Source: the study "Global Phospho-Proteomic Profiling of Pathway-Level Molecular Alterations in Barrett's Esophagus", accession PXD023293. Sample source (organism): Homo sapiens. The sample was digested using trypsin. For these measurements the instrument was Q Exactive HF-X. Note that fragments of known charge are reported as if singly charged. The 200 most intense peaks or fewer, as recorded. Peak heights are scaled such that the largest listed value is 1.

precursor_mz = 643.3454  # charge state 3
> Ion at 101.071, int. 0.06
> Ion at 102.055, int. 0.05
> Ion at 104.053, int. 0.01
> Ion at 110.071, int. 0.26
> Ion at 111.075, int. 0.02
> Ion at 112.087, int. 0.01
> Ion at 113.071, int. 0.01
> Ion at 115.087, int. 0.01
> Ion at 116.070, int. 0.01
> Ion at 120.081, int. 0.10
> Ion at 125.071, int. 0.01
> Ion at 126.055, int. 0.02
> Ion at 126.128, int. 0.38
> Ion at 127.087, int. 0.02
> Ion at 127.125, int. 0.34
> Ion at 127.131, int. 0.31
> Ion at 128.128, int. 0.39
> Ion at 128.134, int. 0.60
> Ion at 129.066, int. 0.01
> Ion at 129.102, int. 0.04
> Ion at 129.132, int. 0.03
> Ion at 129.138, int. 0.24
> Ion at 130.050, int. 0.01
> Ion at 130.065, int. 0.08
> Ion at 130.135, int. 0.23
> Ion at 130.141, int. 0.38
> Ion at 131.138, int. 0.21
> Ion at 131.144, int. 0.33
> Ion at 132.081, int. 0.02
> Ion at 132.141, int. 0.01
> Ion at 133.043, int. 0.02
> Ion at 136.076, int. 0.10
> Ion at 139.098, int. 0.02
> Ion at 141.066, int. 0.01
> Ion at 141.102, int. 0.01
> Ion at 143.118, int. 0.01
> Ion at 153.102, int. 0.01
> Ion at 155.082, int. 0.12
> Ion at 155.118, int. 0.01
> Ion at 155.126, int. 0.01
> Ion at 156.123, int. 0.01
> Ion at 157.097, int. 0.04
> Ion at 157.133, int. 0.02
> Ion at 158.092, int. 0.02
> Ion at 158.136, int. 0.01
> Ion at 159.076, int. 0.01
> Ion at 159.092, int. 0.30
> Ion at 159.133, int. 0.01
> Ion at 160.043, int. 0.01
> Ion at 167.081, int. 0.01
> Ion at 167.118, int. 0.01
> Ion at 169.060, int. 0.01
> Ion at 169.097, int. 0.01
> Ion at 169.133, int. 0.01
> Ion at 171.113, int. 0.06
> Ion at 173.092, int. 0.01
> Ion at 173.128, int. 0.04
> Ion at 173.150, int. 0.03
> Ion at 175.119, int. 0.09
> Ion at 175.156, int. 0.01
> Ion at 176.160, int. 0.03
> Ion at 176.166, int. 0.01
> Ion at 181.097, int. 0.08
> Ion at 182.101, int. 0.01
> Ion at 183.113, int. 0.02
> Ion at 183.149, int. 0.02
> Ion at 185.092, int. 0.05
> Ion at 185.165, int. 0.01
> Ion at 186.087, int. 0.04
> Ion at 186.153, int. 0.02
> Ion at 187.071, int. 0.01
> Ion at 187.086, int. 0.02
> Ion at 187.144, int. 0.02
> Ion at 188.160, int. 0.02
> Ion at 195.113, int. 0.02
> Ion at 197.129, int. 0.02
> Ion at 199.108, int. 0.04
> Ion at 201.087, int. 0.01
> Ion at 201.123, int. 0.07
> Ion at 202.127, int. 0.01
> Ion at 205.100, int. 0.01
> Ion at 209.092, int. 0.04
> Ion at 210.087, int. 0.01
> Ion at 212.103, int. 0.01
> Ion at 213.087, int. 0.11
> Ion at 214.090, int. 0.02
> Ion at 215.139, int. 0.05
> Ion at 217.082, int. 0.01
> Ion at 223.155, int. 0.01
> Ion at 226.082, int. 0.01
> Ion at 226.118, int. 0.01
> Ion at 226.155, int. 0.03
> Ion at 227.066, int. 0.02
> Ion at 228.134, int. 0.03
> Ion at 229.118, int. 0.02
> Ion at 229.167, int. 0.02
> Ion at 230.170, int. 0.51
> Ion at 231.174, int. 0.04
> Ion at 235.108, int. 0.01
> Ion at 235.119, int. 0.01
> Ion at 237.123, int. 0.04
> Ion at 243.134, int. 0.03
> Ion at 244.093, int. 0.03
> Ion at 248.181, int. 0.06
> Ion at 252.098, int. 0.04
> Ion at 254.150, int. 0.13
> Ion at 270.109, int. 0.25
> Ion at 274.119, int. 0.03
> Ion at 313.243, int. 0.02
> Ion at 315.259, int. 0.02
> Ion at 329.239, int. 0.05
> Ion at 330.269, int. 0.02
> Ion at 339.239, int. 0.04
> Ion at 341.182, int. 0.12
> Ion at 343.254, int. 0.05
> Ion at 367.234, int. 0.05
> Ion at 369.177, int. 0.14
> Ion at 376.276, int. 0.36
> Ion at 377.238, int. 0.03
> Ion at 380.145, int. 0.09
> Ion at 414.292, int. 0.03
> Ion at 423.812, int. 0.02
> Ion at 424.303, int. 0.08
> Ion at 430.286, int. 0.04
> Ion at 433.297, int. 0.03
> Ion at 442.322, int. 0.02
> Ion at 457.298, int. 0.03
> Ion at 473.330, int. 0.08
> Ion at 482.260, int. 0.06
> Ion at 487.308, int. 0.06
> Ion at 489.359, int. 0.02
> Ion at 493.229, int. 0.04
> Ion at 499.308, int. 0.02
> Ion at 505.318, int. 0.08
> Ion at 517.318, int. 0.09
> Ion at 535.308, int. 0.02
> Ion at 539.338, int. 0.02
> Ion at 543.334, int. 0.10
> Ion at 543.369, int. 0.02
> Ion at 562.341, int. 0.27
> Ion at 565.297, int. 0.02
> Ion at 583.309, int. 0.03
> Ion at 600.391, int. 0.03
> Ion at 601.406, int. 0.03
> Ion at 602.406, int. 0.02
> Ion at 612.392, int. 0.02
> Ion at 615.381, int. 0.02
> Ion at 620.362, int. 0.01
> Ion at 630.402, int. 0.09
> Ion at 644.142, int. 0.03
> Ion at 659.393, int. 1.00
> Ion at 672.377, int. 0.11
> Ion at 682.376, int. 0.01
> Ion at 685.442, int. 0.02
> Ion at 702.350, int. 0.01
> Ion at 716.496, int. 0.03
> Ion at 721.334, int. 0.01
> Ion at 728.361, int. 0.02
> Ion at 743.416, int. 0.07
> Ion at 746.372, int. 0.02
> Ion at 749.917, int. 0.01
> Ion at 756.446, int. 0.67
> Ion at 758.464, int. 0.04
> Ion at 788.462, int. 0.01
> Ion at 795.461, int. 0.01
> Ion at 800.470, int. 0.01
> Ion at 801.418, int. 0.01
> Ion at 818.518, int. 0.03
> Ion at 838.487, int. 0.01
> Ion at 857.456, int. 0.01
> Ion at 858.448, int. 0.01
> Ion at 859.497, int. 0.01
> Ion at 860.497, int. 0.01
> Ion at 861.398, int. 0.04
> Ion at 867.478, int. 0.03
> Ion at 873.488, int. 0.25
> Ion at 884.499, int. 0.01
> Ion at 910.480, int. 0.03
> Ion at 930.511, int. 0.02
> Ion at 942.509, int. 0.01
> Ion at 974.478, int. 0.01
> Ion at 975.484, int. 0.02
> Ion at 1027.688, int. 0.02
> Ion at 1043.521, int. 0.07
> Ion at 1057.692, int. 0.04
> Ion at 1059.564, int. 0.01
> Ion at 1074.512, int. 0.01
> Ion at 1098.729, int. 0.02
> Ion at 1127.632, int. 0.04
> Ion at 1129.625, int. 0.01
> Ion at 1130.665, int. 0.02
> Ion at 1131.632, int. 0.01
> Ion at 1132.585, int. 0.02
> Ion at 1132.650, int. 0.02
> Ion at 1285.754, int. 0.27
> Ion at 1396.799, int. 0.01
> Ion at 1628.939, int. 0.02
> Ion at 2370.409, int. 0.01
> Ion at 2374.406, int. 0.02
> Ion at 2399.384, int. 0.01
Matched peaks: immonium E (102.06) | reporter (126.13) | reporter (127.13) | reporter (127.13) | reporter (128.13) | reporter (128.13) | reporter (129.13) | reporter (129.14) | reporter (130.14) | reporter (130.14) | reporter (131.14) | reporter (131.14) | reporter isotope (132.14) | immonium Y (136.08) | a2+ (185.09) | b2+ (213.09) | b2+ isotope (214.09) | whole tag (230.17) | whole tag isotope (231.17) | b3-H2O+ (252.10) | int. PGV (254.15) | b3+ (270.11) | a4+ (341.18) | int. PGVI (367.23) | b4+ (369.18) | y1+ (376.28) | int. TYD (380.15) | b5+ (482.26) | y2-H2O+ (487.31) | int. ITYD (493.23) | y2+ (505.32) | y3+ (562.34) | b6-H2O+ (565.30) | b6+ (583.31) | y4+ (659.39) | b7-H2O+ (728.36) | b7+ (746.37) | y5+ (756.45) | b8+ (861.40) | b9+ (974.48)
Ranked matches:
1) DPGVITYDLPTPPGEK[TMT6plex], probability 0.99
Formula: C85[13C]4H139N18[15N]O28; Calculated monoisotopic mass: 1927.0141 Da; Matched intensity: 60%; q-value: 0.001; Precursor neutral mass: 1927.014 Da; Order not shown by the fragments: D1-P2, P10-T11